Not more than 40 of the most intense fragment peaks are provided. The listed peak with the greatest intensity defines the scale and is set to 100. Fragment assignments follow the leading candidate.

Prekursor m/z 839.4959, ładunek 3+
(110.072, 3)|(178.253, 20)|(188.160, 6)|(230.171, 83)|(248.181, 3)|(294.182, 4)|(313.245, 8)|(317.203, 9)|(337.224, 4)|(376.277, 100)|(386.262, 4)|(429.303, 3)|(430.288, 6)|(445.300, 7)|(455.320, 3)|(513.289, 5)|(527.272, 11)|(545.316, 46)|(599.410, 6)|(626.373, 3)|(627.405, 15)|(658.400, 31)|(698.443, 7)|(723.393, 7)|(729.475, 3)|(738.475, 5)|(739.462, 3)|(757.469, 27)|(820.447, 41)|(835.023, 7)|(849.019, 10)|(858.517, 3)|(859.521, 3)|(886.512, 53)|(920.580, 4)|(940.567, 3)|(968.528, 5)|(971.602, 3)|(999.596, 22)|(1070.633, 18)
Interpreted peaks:
376.28: y1 +K[TMT6plex]
527.27: y2 +C[Trioxidation]
723.39: y4 +PV
820.45: y5 +P
317.20: b1 +[TMT6plex]-S
430.29: b2 +L
545.32: b3 +D
658.40: b4 +L
757.47: b5 +V
886.51: b6 +E
999.60: b7 +I
1070.63: b8 +A
849.02: b12^2
739.46: b5-H2O
729.48: a5
858.52: a6
971.60: a7
294.18: internal PPV
429.30: internal AK[TMT6plex]
455.32: internal K[TMT6plex]P
627.41: internal PTAK[TMT6plex]
230.17: tag ion
859.52: a6 M+1
Ranking: {"[TMT6plex]-SLDLVEIAPTAK[TMT6plex]PPVC[Trioxidation]K[TMT6plex]": "fairly high, 90%"}
Chemical formula: C104[13C]12H197N22[15N]3O33S; Precursor error: +4.7 ppm; Protein match: Translation initiation factor IF-3 (infC, B8FZK0); Taxon: Desulfitobacterium hafniense; Precursor neutral mass: 2515.466 Da; Order not fixed by the main ion series: P9-K12, P14-V15

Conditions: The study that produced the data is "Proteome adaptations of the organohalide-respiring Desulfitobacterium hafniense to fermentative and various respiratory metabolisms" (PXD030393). Sample species: Desulfitobacterium hafniense DCB-2. Cell pellets sonicated, SDS-solubilised, FASP digestion with Lys-C/trypsin, TMT10plex labelling, pooled, OFF-Gel fractionation into 12 fractions; nano RP C18 LC on Orbitrap Fusion Lumos, top-speed DDA with HCD. Sample conditions: strain: DCB-2; material: cells; extract: OFF-Gel peptide fraction; fraction: 02. Cleaved with trypsin. MS instrument: Orbitrap Fusion Lumos | fragmentation: HCD.